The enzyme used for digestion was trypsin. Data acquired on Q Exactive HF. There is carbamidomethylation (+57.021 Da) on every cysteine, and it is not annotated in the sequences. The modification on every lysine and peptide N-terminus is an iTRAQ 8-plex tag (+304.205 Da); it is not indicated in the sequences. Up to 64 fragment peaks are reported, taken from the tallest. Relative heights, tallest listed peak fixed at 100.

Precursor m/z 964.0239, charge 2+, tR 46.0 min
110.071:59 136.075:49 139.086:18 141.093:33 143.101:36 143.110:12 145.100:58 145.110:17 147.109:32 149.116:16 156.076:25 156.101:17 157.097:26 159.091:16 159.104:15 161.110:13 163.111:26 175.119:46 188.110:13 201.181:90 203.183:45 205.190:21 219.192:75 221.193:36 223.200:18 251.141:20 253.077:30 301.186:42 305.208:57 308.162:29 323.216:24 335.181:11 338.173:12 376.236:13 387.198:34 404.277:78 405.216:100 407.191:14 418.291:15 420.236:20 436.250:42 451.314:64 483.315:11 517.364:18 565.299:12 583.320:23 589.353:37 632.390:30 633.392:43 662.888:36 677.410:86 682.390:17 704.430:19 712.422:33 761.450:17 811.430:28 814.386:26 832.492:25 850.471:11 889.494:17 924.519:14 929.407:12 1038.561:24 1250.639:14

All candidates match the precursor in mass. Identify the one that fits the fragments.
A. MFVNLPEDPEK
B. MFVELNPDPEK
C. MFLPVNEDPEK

B, that is, MFVELNPDPEK.

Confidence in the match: 0.99
Explained peaks:
677.410  y3
451.314  y1
436.250  b1
811.430  b4
1038.561  b6
583.320  b2
682.390  b3
889.494  y5
1250.639  b8
924.519  b5